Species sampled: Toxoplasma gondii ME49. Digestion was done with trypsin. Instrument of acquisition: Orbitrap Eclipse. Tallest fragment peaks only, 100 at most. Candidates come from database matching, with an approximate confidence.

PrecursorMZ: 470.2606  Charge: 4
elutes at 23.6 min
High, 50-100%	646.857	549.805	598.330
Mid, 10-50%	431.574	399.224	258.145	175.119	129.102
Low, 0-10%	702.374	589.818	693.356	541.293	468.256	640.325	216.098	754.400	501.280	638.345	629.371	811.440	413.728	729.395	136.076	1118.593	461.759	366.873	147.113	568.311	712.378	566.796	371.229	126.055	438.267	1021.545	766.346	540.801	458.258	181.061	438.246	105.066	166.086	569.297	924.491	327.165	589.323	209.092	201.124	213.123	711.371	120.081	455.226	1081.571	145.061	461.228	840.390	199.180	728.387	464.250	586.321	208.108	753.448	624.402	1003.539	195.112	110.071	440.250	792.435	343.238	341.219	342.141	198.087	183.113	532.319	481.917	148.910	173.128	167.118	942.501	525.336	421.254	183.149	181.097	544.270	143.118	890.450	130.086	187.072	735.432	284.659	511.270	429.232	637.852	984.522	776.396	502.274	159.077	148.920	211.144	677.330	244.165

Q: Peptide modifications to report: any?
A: No modification to report.

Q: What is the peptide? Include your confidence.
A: SGLLSQPPPSERPAASKR
Est. probability: 0.99

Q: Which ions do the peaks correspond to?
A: 646.857 [y12^2] | 549.805 [y10^2] | 598.330 [y11^2] | 431.574 [y12^3] | 399.224 [y11^3] | 258.145 [b3] | 175.119 [y1] | 702.374 [y13-NH3^2] | 589.818 [y11-NH3^2] | 541.293 [y10-NH3^2] | 216.098 [internal SQ] | 754.400 [y14^2] | 501.280 [y9^2] | 638.345 [y12-NH3^2] | 629.371 [y6] | 366.873 [y10^3] | 568.311 [b6-H2O] | 371.229 [b4] | 540.801 [y10-H2O^2] | 458.258 [b5] | 569.297 [b6-NH3] | 327.165 [internal PAAS] | 589.323 [y11-H2O^2] | 201.124 [internal LS] | 1081.571 [y10-NH3] | 145.061 [b2] | 586.321 [b6] | 195.112 [internal PP] | 440.250 [b5-H2O] | 198.087 [internal SQ-H2O] | 183.113 [internal LS-H2O] | 532.319 [y5] | 173.128 [internal LS-CO] | 167.118 [internal PP-CO] | 637.852 [y12-H2O^2] | 984.522 [y9-NH3] | 159.077 [internal AS]

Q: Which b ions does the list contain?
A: b2, b3, b4, b5 and b6.

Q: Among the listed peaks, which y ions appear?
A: y1, y5, y6, y9, y10, y11, y12 and y14.

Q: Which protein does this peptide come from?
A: Omega secalin, putative (TGME49_231960, S8EZU9), residues 384 to 401.

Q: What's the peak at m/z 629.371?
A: The peak at m/z 629.371 is y6: the last 6 residues (PAASKR), charge 1+.